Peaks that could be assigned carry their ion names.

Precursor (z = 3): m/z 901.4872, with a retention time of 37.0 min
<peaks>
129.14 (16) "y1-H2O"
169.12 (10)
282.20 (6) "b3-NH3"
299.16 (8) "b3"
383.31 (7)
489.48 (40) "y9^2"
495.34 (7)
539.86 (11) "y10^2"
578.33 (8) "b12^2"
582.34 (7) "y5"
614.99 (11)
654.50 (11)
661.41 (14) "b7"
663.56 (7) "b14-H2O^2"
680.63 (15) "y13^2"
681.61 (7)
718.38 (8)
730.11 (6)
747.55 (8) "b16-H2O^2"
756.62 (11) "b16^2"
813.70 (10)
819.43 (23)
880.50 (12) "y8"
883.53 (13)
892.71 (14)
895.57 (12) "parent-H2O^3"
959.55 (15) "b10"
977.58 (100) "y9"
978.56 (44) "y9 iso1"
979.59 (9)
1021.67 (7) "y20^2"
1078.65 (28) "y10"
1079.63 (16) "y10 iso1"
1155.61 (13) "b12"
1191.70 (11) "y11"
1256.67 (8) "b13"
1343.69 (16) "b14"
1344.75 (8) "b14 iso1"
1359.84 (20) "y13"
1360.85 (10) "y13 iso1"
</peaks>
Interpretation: IKGSSSTPNSPVTSPALTPGQINAHLK
Certainty: fairly confident
Molecular formula: C117H196N34O39
Mass error: -0.0 ppm
From protein: Inactive tyrosine-protein kinase PEAK1 (Peak1, Q69Z38)
Measured neutral mass: 2701.440 Da
Residues whose order the peaks leave open: I1-G3, S4-T7, P8-S10, P11-V12, P15-A16, G20-I22, N23-K27

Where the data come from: organism=Mus musculus. The study examines the order of chromatin and transcription changes during X chromosome loss of activity, induced by doxycycline-driven Xist expression in female mouse embryonic stem cells. To find HDAC3 interaction partners, anti-FLAG immunoprecipitations from endogenously 3xFLAG-tagged HDAC3 cells were compared with untagged parental cells by label-free mass spectrometry, in five replicates each. Digestion was done with trypsin. Spectra from Orbitrap Fusion, fragmentation method HCD. Fragment tolerance: 0.5 m/z.